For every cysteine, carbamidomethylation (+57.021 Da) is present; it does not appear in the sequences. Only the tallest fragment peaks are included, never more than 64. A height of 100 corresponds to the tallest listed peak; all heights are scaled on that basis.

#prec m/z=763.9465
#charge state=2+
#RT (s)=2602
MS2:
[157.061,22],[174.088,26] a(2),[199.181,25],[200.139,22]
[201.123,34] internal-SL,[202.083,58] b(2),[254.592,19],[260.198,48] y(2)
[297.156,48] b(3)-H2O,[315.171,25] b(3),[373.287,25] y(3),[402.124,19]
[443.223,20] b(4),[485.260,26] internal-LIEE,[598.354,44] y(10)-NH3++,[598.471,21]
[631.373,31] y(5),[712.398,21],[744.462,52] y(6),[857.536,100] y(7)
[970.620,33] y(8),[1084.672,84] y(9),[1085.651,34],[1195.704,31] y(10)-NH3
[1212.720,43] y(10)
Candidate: NSLQNILIEEIIK, probability 0.99
Mods: none; Molecular formula: C68H119N17O22; Precursor mass error: +4.5 ppm; Explained intensity: 80%; Observed mass: 1525.878 Da; Residues the ladder does not order: N1-S2, I12-K13

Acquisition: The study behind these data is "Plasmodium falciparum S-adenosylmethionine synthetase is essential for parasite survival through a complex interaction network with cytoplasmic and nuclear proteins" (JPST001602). Sample conditions: organism: Plasmodium falciparum; strain: NF54; extract: streptavidin pull-down of biotinylated proteins; method: nanoLC-MS/MS Orbitrap Exploris 480 DDA positive mode. Enzyme: trypsin. The peptide ions were fragmented by HCD.